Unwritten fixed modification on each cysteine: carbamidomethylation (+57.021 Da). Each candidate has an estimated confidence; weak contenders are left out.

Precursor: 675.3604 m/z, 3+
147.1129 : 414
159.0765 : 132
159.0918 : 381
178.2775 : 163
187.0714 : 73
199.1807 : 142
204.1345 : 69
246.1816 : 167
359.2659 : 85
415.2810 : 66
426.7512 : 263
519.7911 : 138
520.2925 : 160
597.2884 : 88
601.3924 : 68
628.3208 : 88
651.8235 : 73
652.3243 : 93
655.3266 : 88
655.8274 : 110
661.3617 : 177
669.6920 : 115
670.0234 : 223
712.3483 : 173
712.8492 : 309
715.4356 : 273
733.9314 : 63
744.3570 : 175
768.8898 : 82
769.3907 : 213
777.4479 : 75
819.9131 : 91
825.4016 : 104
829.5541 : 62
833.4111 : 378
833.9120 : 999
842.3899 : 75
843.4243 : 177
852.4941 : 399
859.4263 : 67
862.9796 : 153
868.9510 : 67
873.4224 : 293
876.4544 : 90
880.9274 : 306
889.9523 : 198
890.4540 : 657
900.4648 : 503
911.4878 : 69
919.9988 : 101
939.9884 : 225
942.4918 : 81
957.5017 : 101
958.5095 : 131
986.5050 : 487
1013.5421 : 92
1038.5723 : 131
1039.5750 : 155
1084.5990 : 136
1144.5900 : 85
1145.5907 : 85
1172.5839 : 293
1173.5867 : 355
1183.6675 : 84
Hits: unassigned

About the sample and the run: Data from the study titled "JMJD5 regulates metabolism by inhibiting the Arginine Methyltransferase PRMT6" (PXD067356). Species listed for the study: Homo sapiens and Mus musculus. Sample details: genotype: JMJD5 catalytically dead mutant. Protease for the digest: trypsin. Mass spectrometer Orbitrap Fusion Lumos, fragmentation HCD.